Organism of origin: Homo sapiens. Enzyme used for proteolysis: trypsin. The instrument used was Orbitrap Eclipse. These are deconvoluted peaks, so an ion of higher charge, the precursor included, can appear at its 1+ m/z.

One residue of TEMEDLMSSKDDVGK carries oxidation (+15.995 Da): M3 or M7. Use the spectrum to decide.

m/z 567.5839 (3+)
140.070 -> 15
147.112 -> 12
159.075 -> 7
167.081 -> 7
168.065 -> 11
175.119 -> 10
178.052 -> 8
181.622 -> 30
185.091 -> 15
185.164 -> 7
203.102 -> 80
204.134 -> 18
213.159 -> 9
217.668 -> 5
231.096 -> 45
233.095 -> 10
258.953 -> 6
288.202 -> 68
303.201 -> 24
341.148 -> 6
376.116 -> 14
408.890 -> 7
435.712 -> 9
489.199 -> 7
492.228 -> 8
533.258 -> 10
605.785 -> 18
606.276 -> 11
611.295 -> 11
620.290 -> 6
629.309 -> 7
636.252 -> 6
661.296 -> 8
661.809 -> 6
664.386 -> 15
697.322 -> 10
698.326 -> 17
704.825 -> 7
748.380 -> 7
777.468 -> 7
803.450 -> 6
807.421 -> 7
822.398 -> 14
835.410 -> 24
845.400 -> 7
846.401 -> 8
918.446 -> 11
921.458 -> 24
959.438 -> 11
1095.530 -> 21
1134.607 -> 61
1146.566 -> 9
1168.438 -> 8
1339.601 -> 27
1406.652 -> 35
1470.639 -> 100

On the basis of y11^2+ at 605.785, y10 at 1095.530 and y12 at 1339.601, the site that fits is M7, not M3. Localized to M7: TEMEDLM(+15.99)SSKDDVGK.

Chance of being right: 0.98
Assigned peaks:
  147.112 y1
  204.134 y2
  303.201 y3
  533.258 y5
  748.380 y7
  835.410 y8
  1095.530 y10
  605.785 y11^2+
  1339.601 y12
  1470.639 y13
  231.096 b2
  918.446 y9-64
  1146.566 y11-64
  661.296 y12-18^2+
  203.102 a2
  376.116 internal-MED
  489.199 internal-MEDL